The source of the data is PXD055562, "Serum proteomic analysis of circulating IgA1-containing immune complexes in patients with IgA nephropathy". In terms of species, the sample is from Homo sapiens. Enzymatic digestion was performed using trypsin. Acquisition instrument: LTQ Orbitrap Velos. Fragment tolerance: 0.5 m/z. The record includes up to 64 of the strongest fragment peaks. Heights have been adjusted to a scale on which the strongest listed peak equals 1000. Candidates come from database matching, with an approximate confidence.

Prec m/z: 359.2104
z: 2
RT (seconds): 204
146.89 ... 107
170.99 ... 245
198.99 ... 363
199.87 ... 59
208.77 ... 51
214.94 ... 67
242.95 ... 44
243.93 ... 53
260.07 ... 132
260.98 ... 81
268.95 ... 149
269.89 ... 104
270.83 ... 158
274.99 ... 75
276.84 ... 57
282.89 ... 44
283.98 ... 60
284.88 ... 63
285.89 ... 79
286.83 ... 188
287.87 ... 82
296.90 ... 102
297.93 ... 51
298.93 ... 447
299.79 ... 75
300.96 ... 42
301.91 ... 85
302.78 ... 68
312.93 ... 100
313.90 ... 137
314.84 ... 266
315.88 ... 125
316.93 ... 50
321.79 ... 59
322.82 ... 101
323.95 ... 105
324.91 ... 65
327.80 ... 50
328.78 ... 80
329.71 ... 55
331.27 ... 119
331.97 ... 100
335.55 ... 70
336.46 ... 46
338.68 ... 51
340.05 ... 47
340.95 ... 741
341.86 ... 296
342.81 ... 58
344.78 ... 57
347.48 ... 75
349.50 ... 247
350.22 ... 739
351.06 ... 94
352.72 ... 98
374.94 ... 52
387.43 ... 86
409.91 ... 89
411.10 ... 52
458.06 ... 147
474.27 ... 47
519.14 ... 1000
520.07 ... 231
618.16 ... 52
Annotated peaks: 146.89 is y1, 260.07 is y2, 519.14 is y5, 618.16 is y6, 198.99 is b2, 458.06 is b5, 170.99 is a2, 350.22 is parent-H2O++, 520.07 is y5 iso1
First choice: VVGSDLK (probable)
Modifications: none; Chemical formula: C31H56N8O11; Cleavage: one end was not made by the enzyme; Residues the ladder does not order: G3-D5